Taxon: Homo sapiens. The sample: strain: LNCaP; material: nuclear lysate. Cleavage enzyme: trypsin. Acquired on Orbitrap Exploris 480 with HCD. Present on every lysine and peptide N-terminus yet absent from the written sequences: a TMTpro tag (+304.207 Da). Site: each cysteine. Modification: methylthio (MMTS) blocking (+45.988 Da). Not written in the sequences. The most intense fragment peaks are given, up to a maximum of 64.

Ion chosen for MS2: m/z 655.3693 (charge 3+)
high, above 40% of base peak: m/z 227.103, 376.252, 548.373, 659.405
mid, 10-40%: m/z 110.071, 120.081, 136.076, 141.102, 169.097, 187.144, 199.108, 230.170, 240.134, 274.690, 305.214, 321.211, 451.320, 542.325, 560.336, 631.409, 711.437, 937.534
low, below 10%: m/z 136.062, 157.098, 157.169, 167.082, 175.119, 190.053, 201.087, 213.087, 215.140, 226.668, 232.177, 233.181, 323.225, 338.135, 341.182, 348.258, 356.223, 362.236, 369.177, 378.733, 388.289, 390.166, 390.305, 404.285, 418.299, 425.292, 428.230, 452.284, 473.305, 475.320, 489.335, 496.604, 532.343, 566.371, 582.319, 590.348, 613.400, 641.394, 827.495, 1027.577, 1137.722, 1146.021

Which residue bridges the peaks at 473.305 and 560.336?
Subtraction gives 87.031, which matches the residue mass of serine (S) (87.032).

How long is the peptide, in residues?
13 residues.

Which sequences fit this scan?
APSVPAAEPEYPK
Probability correct: 99%
Runners-up: none close

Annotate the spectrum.
451.32 (y1) | 548.37 (y2) | 274.69 (y2(2+)) | 711.44 (y3) | 356.22 (y3(2+)) | 937.53 (y5) | 376.25 (b1) | 473.31 (b2) | 560.34 (b3) | 659.41 (b4) | 827.50 (b6) | 1027.58 (b8) | 542.33 (b3-18) | 641.39 (b4-18) | 348.26 (a1) | 532.34 (a3) | 631.41 (a4) | 141.10 (int(PA-28)) | 169.10 (int(PA)) | 199.11 (int(EP-28)) | 201.09 (int(AE)) | 227.10 (int(EP)) | 240.13 (int(PAA)) | 369.18 (int(PAAE)) | 390.17 (int(PEY)) | 136.08 (immonium Y) | 305.21 (tag ion)

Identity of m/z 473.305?
The ion at m/z 473.305 is b2, corresponding to the first 2 residues (AP), charge 1+.